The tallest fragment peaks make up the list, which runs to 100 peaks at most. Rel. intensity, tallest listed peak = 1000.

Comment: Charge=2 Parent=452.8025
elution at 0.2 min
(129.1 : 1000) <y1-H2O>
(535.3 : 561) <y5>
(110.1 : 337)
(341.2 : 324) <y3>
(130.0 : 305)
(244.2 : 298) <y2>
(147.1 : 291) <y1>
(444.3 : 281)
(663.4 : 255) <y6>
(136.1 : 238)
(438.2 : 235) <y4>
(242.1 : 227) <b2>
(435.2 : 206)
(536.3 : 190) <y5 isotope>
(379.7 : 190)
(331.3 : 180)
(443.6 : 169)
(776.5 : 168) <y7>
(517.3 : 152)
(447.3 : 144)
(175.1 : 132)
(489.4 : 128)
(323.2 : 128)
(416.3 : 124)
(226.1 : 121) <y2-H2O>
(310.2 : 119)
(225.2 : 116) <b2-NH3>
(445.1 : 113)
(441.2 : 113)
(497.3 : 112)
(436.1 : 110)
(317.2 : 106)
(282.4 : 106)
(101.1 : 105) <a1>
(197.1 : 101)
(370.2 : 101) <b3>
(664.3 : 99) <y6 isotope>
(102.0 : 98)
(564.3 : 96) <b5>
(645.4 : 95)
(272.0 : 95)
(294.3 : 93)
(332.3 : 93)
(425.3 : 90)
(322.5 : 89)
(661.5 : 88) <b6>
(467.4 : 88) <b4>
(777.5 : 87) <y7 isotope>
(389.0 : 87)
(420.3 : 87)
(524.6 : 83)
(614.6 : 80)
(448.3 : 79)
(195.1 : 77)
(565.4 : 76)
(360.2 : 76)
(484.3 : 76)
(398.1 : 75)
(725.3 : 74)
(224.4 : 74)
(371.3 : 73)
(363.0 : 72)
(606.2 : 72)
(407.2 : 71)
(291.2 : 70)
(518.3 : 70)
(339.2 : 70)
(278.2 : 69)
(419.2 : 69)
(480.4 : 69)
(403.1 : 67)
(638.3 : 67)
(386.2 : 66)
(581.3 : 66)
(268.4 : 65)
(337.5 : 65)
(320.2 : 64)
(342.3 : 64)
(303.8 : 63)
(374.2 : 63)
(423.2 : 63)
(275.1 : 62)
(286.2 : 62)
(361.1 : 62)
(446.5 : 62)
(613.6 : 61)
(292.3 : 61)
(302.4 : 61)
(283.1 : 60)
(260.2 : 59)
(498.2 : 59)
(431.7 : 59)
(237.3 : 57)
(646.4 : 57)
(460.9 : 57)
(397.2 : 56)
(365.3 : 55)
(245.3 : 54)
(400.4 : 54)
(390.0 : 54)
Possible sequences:
1) KLKPPPPK (confidence 99%)
Elemental formula: C44H77N11O9
Calculated mass: 903.5906 Da
Matched intensity: 37%
Cleavages seen: 7 of 7
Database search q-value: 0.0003
Protein's organism: Homo sapiens
Observed mass: 903.590 Da
Residues the ladder does not order: none

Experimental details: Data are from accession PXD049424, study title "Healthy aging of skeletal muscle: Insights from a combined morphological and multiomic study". Species: Homo sapiens. Sample details: material: skeletal muscle biopsy; clinical group: healthy (no neuromuscular disorder); extract: whole tissue protein lysate, tryptic digest. Protein digestion was performed with trypsin. Acquired on Orbitrap Fusion Lumos with HCD. MS2 resolution: low (0.5 m/z tolerance).